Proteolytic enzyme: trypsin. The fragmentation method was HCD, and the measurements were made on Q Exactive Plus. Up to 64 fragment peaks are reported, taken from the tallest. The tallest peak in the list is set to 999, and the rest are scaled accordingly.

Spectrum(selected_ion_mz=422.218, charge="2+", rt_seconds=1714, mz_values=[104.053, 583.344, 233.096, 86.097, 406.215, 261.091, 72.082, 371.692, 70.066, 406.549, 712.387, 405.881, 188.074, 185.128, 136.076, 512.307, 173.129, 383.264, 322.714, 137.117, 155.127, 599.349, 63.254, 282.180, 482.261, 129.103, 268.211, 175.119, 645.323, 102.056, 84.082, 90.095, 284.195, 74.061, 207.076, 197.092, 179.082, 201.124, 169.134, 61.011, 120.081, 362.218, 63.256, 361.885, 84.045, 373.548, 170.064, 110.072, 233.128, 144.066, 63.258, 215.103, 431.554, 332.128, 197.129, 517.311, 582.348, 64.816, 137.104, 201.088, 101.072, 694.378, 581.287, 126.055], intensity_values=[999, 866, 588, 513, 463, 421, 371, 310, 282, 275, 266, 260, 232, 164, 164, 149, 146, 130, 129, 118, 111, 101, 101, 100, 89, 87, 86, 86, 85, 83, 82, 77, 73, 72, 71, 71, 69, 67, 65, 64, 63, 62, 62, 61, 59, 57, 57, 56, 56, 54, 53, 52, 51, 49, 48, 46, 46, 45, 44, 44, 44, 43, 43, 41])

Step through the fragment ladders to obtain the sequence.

The 2+ precursor at m/z 422.218 corresponds to a neutral mass of 842.421 Da.

y ions, from the C-terminus, starting at water plus a proton (19.018):
y1 185.128: +166.110 = R(+10.01)
y2 284.195: +99.067 = V
y3 383.264: +99.069 = V
y4 512.307: +129.043 = E
y5 583.344: +71.037 = A
y6 712.387: +129.043 = E
Delta mass, final y ion to intact peptide (MH+): 131.04 = M

In the b series, reading runs from the N-terminus and begins at a proton (1.007):
b2 261.091: +260.084 = a mass that would fit E + M
b3 332.128: +71.037 = A

It matches MEAEVVR(+10.01), which is 842.420 Da by calculation.

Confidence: confident
Labelled peaks: 104.053 is imm M; 583.344 is y5; 233.096 is a2; 261.091 is b2; 72.082 is imm V; 712.387 is y6; 185.128 is y1; 512.307 is y4; 383.264 is y3; 102.056 is imm E; 284.195 is y2; 84.045 is imm E-H2O; 332.128 is b3; 201.088 is int. EA; 694.378 is y6-H2O